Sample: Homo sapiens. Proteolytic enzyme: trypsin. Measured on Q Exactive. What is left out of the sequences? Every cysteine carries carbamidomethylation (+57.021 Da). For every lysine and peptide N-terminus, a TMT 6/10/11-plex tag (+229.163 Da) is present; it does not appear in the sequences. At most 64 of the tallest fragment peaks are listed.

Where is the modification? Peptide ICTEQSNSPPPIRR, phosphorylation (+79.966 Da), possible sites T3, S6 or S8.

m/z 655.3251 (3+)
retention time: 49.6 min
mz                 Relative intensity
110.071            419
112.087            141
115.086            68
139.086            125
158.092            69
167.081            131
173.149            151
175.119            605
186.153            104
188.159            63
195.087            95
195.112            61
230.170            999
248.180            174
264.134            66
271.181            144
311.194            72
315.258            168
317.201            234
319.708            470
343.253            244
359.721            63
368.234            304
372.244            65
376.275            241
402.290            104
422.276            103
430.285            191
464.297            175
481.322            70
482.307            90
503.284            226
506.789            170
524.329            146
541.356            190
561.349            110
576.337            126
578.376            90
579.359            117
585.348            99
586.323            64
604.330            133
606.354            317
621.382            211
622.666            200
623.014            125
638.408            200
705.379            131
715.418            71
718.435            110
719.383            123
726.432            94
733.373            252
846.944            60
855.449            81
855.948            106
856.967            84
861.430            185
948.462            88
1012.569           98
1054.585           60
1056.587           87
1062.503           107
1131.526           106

The signal assigned to b6 at 948.462 and b7 at 1062.503 is compatible with S8 and not with S6. S8 accounts for b3 at 604.330, b4 at 733.373 and b5 at 861.430, which T3 cannot do. The modification is on S8: ICTEQSNS(ph)PPPIRR.

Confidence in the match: high
Fragment annotation:
112.087 → Imm-R-17
158.092 → y1-17
175.119 → y1
195.112 → int. PP
230.170 → intact tag
271.181 → y4(2+)
311.194 → y5-17(2+)
315.258 → a1
319.708 → y5(2+)
343.253 → b1
359.721 → y6-17(2+)
368.234 → y6(2+)
464.297 → int. PPIR
503.284 → b2
524.329 → y4-17
541.356 → y4
561.349 → int. PPPIR
576.337 → a3
586.323 → b3-18
604.330 → b3
621.382 → y5-17
622.666 → parent-98(3+)
638.408 → y5
705.379 → a4
718.435 → y6-17
733.373 → b4
861.430 → b5
948.462 → b6
1062.503 → b7
1131.526 → b8-98